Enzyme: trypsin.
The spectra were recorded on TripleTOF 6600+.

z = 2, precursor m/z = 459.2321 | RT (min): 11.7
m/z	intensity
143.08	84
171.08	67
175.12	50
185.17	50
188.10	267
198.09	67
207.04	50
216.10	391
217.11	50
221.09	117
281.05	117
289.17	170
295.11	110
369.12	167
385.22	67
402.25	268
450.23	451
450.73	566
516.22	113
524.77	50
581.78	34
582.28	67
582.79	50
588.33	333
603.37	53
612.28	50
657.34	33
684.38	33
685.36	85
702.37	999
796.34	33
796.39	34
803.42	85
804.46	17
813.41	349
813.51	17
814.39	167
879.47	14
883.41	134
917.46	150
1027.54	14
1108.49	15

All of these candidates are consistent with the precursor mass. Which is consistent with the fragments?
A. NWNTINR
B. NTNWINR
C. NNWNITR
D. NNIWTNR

Option B. b and y ion matches: 5 for A, 8 for B, 2 for C and 3 for D.

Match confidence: 99%
Labelled peaks:
175.12	y1
188.10	a2
198.09	b2-18
216.10	b2
289.17	y2
385.22	y3-17
402.25	y3
450.23	parent-18(2+)
450.73	parent-17(2+)
516.22	b4
588.33	y4
612.28	b5-17
702.37	y5
803.42	y6
917.46	parent